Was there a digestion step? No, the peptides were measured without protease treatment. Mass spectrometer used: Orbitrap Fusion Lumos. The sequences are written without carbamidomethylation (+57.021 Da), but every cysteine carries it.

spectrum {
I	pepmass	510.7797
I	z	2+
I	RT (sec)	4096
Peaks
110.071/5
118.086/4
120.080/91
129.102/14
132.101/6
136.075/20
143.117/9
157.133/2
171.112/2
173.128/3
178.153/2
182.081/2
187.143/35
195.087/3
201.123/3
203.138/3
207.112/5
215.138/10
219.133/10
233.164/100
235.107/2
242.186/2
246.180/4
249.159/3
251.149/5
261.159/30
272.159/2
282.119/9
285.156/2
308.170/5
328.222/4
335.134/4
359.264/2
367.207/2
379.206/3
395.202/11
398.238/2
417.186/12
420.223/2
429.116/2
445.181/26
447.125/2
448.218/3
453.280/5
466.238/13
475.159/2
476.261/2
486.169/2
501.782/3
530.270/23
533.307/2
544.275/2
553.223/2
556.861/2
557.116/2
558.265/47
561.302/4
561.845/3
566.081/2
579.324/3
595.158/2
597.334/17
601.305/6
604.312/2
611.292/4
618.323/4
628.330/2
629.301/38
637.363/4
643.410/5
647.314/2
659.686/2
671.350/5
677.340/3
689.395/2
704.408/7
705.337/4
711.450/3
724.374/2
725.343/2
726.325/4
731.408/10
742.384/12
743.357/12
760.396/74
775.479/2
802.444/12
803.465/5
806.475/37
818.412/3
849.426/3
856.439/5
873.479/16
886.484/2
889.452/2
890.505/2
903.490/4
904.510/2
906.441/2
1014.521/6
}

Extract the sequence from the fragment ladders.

The neutral mass is 1019.545 Da for the 2+ precursor at m/z 510.7797.

y ions: C-terminus first, starting mass water plus a proton (19.018):
y1 132.101: +113.083 = L/I
y2 203.138: +71.037 = A
y4 453.280: +250.142 = possibly H + L/I (order not shown)
y6 597.334: +144.054 = possibly G + S (order not shown)
y7 760.396: +163.062 = Y
y8 873.479: +113.083 = L/I
Spacing between the final y ion and MH+: 147.07 = F

We read the b series from the N-terminus, starting from a proton (1.007):
b2 261.159: +260.152 = possibly F + L/I (order not shown)
b? 705.337: +444.178 = an open gap
b? 818.412: +113.075 = L/I
b? 889.452: +71.040 = A
Remaining mass between the last b ion and MH+ - H2O: 113.09 = L/I

Given the precursor mass, the b ion at 705.337 and the y ion at 453.280 break bonds that are 137.06 apart: H

Result: FLY<gap 144.054>HLAL, incomplete where a mass is shown. L is written for L/I.

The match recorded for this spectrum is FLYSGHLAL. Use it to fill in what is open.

Gap 144.054 -> SG (144.053)
Total: 1019.544 Da calculated, 1019.545 Da from the precursor.

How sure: 0.99
Fragment matches: 132.101 is y_1, 203.138 is y_2, 453.280 is y_4, 597.334 is y_6, 760.396 is y_7, 873.479 is y_8, 261.159 is b_2, 705.337 is b_6, 818.412 is b_7, 889.452 is b_8, 579.324 is y_6-H2O, 742.384 is y_7-H2O, 233.164 is a_2, 677.340 is a_6, 195.087 is GH internal, 251.149 is HL internal, 282.119 is SGH internal, 308.170 is GHL internal, 379.206 is GHLA internal, 395.202 is SGHL internal, 445.181 is YSGH internal, 110.071 is immonium H, 120.080 is immonium F, 136.075 is immonium Y